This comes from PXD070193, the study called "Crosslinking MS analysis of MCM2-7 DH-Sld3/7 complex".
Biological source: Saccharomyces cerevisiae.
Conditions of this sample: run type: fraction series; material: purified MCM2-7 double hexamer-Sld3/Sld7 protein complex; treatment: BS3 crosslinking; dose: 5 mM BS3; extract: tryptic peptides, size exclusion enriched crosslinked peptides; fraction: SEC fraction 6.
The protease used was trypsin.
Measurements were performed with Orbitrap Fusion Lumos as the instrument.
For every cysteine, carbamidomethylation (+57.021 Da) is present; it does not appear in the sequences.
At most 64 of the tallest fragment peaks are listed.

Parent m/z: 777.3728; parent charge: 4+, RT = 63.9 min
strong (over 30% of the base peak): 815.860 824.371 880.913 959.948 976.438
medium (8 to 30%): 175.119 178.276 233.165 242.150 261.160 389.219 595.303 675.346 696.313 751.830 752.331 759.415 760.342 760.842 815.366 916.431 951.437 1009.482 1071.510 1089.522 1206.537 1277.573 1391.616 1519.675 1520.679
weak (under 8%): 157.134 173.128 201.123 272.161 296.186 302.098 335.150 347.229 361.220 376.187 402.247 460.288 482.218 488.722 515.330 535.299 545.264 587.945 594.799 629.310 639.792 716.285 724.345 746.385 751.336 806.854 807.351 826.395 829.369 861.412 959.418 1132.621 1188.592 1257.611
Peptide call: FLQGTQADDLVSAIQQNAN(-17.03)HFTELFCR
Match probability: 0.65
Lower-ranked matches: FLQGTQADDLVSAIQQN(-17.03)ANHFTELFCR (0.05); anything else (0.30)
The fragments leave the site open.
Ions assigned for the leading candidate: 175.119 [y1]; 335.150 [y2]; 482.218 [y3]; 595.303 [y4]; 724.345 [y5]; 1206.537 [y9]; 1277.573 [y10]; 1391.616 [y11]; 696.313 [y11^2+]; 1519.675 [y12]; 760.342 [y12^2+]; 824.371 [y13^2+]; 880.913 [y14^2+]; 916.431 [y15^2+]; 959.948 [y16^2+]; 1009.482 [y17^2+]; 261.160 [b2]; 389.219 [b3]; 675.346 [b6]; 746.385 [b7]; 861.412 [b8]; 976.438 [b9]; 1089.522 [b10]; 1188.592 [b11]; 751.336 [y12-18^2+]; 751.830 [y12-17^2+]; 815.366 [y13-18^2+]; 815.860 [y13-17^2+]; 951.437 [y16-17^2+]; 959.418 [b9-17]; 1071.510 [b10-18]; 1257.611 [b12-18]; 233.165 [a2]; 361.220 [a3]; 242.150 [int(LQ)]; 272.161 [int(SAI)]; 302.098 [int(ADD)]; 752.331 [y12-17^2+ M+1]; 760.842 [y12^2+ M+1]; 1520.679 [y12 M+1]